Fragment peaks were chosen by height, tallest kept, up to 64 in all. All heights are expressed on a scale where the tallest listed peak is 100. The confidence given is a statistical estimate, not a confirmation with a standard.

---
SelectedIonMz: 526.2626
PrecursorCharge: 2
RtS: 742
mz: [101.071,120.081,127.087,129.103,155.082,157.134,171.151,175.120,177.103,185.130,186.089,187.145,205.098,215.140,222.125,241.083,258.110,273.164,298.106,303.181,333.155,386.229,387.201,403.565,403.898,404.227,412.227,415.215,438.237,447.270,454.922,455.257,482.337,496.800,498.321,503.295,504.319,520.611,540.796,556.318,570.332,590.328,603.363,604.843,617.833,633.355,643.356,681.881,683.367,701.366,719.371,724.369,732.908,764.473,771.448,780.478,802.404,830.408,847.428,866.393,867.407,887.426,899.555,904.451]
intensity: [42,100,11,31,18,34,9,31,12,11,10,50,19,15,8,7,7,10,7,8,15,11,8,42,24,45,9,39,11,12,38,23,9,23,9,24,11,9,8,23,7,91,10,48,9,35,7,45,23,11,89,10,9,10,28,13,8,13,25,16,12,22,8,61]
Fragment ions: 101.071 -> Imm-Q; 120.081 -> Imm-F; 175.120 -> y1; 177.103 -> a2; 186.089 -> int. GQ; 205.098 -> b2; 258.110 -> int. QE; 303.181 -> y2; 333.155 -> b3; 387.201 -> y3-NH3; 404.227 -> y3; 415.215 -> y7-H2O 2+; 503.295 -> y4; 590.328 -> y5; 701.366 -> y6-H2O; 719.371 -> y6; 830.408 -> y7-NH3; 847.428 -> y7; 887.426 -> y8-NH3; 904.451 -> y8
Candidate: FGQESVTQR (confidence 0.99)
Mods: none | Molecular formula: C44H70N14O16 | Monoisotopic mass: 1050.5094 Da | Precursor error: +1.2 ppm | Intensity explained: 47% | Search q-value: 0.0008 | Precursor neutral mass: 1050.511 Da | Termini: one end was not made by the enzyme | Order not shown by the fragments: none

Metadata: Organism of origin: Desulfofundulus sp. TPOSR. Experimental condition: strain: TPOSR (DSM 110707); genome: GCF_011393055.1; material: cells; treatment: lactate (20 mM) as electron donor; time: mid-exponential phase. The sample was digested using trypsin. Run on Orbitrap Exploris 480, fragmented with HCD.